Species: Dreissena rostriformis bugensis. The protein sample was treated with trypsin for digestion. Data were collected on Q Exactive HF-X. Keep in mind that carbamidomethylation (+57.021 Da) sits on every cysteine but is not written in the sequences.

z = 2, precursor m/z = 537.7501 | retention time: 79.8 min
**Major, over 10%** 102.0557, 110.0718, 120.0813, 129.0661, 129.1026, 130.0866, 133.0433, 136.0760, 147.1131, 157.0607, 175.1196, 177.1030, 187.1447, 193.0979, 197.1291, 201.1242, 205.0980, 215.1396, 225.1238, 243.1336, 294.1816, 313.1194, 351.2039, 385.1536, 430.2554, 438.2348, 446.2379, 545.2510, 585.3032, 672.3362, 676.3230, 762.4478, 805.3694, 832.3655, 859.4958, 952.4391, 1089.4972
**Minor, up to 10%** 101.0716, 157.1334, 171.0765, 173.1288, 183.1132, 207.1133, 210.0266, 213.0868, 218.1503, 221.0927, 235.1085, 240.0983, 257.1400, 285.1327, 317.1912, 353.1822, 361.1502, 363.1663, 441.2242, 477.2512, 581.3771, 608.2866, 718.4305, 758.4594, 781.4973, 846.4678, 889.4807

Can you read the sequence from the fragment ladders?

Precursor (2+) at m/z 537.7501: neutral mass 1073.486 Da.

y ions in order from the C-terminus, measured from water plus a proton (19.018):
y1 147.1131: +128.0953 = K
y2 294.1816: +147.0685 = F
y3 351.2039: +57.0223 = G
y4 438.2348: +87.0309 = S
y5 585.3032: +147.0684 = F
y6 672.3362: +87.0330 = S
y7 832.3655: +160.0293 = C(+57.02)
From the last y ion to the intact peptide (MH+): 242.13 = tentatively E + L/I, or K + N, order unknown

Combined: <gap 242.13>CSFSGFK. These steps give only the mass of each gap.

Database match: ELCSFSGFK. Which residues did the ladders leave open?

242.13 = EL (calculated 242.127)
Total: 1073.485 Da calculated, 1073.486 Da from the precursor.

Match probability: 99%
Interpreted peaks:
  215.14 a2
  133.04 imm(C(cam))
  672.34 y6
  129.10 y1-H2O
  438.23 y4
  832.37 y7
  147.11 y1
  120.08 imm(F)
  585.30 y5
  351.20 y3
  130.09 y1-NH3
  225.12 b2-H2O
  294.18 y2
  385.15 b3-H2O
  243.13 b2
  102.06 a1